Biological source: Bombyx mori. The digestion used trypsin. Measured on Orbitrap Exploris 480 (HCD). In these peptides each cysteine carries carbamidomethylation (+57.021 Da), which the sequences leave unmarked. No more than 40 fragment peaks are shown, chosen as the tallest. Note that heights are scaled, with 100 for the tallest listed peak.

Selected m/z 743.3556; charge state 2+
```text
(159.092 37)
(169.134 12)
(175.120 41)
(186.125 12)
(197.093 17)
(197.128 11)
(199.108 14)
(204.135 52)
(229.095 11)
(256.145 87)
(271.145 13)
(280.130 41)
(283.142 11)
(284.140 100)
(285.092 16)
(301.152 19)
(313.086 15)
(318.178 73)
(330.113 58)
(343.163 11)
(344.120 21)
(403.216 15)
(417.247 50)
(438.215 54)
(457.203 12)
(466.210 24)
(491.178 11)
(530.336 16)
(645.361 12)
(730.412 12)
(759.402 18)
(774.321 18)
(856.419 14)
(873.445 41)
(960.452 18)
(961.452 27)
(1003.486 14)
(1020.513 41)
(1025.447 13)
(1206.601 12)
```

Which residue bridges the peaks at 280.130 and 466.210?
The spacing comes out at 186.080. That corresponds to tryptophan (W), residue mass 186.079.

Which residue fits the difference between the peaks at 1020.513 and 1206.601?
A residue mass of 186.079, that of tryptophan (W), matches the observed gap of 186.088.

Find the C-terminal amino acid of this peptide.
Lysine [K].

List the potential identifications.
- (-17.03)-QAPWFNNDIVNGK, probability 0.90

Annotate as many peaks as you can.
204.135  y2
318.178  y3
417.247  y4
530.336  y5
645.361  y6
759.402  y7
873.445  y8
1020.513  y9
1206.601  y10
280.130  b3
466.210  b4
186.125  y2-H2O
301.152  y3-NH3
856.419  y8-NH3
1003.486  y9-NH3
438.215  a4
229.095  int(NN)
256.145  int(PW-CO)
284.140  int(PW)
343.163  int(NDI)
344.120  int(NND)
457.203  int(NNDI)
774.321  int(PWFNND)
159.092  W immonium

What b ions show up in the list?
b3 and b4.

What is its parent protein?
Arylphorin subunit alpha (A0A8R2C8Y4), residues 254 to 266.

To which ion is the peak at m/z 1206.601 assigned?
Peak m/z 1206.601 -> y10: the last 10 residues (WFNNDIVNGK), charge 1+.

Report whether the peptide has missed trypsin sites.
There are none.